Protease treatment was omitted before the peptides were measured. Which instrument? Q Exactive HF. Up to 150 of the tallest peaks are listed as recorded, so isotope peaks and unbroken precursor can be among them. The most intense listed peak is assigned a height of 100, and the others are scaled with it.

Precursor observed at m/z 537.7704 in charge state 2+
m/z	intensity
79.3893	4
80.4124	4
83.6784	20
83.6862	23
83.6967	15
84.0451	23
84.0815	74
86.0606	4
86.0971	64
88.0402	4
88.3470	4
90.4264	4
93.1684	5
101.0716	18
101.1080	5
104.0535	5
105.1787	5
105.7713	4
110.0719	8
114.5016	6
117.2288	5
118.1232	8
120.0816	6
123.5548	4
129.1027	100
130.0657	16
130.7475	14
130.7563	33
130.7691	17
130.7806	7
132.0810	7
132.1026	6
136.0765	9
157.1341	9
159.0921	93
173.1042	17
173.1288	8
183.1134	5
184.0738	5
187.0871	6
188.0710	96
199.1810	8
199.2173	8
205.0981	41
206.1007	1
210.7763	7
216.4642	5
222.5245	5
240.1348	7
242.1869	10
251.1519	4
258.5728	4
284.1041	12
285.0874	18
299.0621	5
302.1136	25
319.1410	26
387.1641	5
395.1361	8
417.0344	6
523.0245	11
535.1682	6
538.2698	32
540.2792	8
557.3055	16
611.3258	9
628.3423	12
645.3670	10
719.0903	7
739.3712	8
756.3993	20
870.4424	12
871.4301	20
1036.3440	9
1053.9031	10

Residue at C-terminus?
Tryptophan [W].

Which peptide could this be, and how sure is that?
KLSNNAQNW
Estimated confidence: very high

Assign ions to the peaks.
205.0981 → y1
319.1410 → y2
242.1869 → b2
557.3055 → b5
628.3423 → b6
756.3993 → b7
870.4424 → b8
187.0871 → y1-H2O
302.1136 → y2-NH3
540.2792 → b5-NH3
739.3712 → b7-NH3
101.1080 → a1
387.1641 → int SNNA
84.0451 → imm. Q-NH3
84.0815 → imm. K-NH3
86.0971 → imm. L/I
101.0716 → imm. Q
159.0921 → imm. W
206.1007 → y1 M+1

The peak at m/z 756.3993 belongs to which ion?
The identity of the m/z 756.3993 peak is b7: the first 7 residues (KLSNNAQ), charge 1+.

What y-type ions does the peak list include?
y1 and y2.